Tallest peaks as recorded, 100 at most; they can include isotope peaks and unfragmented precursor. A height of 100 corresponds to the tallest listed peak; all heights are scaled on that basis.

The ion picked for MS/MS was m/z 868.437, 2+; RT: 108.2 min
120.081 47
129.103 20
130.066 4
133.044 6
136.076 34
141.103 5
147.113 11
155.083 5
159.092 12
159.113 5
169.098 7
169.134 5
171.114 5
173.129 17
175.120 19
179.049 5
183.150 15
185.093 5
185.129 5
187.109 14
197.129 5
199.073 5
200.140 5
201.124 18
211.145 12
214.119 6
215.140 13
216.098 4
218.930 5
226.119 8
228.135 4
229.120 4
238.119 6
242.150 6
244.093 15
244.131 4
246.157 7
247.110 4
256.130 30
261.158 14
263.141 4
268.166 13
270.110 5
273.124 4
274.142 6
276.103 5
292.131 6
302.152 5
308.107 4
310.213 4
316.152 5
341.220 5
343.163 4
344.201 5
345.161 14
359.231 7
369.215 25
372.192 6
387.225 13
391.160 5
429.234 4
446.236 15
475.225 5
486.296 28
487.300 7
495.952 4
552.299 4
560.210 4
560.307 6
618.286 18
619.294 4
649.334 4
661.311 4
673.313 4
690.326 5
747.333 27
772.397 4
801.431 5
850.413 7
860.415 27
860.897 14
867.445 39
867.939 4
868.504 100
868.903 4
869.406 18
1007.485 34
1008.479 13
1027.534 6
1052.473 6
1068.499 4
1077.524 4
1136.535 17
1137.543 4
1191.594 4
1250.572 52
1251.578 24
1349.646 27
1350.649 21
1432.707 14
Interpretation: VSSIVNEFIEGDAEAR
ID confidence: 99%
Modified residues: none
Theoretical neutral mass: 1734.8424 Da
Intensity explained: 48%
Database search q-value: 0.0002
Protein match: Uncharacterized protein (NEMVEDRAFT_v1g248433, A7T113)
Organism: Nematostella vectensis
Measured neutral mass: 1734.859 Da
Order not fixed by the main ion series: V1-S2, G11-D12, A13-E14
Fragment annotation: 120.081 immonium F, 159.113 a2, 169.098 b2-H2O, 173.129 SI-CO internal, 175.120 y1, 187.109 b2, 201.124 SI internal, 214.119 VN internal, 216.098 NE-CO internal, 244.093 NE internal, 246.157 y2, 256.130 b3-H2O, 274.142 b3, 343.163 VNE internal, 359.231 a4, 369.215 b4-H2O, 387.225 b4, 391.160 NEF internal, 446.236 y4, 486.296 b5, 487.300 b5 iso1, 618.286 y6, 619.294 y6 iso1, 747.333 y7, 860.415 y8, 1007.485 y9, 1136.535 y10, 1137.543 y10 iso1, 1250.572 y11, 1251.578 y11 iso1, 1349.646 y12, 1350.649 y12 iso1

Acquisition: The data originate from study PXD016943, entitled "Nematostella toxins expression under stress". Organism: Nematostella vectensis. Sample details: material: whole polyps (3 females pooled); strain: North Carolina population; treatment: control (20 °C, normal conditions). The digestion used trypsin. Tandem mass spectra were obtained on Q Exactive by means of HCD fragmentation.